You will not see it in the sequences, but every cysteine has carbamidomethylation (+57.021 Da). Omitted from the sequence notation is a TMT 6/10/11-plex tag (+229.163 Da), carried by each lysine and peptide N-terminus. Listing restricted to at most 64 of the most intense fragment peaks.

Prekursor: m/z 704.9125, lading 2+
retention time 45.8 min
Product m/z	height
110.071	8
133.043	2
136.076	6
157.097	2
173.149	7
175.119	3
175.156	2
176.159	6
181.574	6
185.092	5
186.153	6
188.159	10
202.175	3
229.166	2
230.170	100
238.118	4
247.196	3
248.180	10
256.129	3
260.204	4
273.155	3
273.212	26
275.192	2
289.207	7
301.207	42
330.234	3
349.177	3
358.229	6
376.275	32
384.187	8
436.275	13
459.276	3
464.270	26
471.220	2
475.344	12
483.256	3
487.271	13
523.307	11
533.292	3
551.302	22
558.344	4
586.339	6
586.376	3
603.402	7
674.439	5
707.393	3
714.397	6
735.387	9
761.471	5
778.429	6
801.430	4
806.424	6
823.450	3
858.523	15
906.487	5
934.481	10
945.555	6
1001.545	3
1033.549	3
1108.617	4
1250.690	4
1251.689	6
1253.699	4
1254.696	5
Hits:
1. AYSPSAQVK [0.99]
Modifications: only the fixed ones | Calculated monoisotopic mass: 1407.8128 Da | Error: -1.6 ppm | Matched intensity: 71% | Cleavages seen: 8 of 8 | From protein: Ras and Rab interactor 1 (Rin1, Q921Q7) | Taxon: Mus musculus
Annotated peaks: 230.17: cleaved tag, 301.21: b1, 376.28: y1, 273.21: a1, 464.27: b2, 551.30: b3, 858.52: y6, 436.28: a2, 475.34: y2, 523.31: a3, 934.48: b7, 735.39: b5, 384.19: int PSAQ, 603.40: y3, 806.42: b6, 136.08: immonium Y, 945.56: y7, 778.43: a6, 761.47: y5, 674.44: y4, 906.49: a7, 185.09: int SP, 238.12: int PSA-H2O, 1108.62: y8, 586.38: y3-NH3, 256.13: int PSA, 707.39: a5, 533.29: b3-H2O, 483.26: int PSAQV, 1033.55: b8, 157.10: int SP-CO

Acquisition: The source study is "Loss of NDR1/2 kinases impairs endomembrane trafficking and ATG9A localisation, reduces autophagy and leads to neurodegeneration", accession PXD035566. Organism: Mus musculus. Experimental condition: strain: C57BL/6J background; material: hippocampus; time: postnatal day 20; extract: total proteome (phospho-enrichment flow-through), high-pH reversed-phase fraction; tmt mix: 5 control and 5 Ndr1/2 double knockout hippocampi; fraction: high-pH fraction 4. The proteins were cleaved with trypsin. Peptides were fragmented with HCD and the spectra were recorded on Orbitrap Eclipse.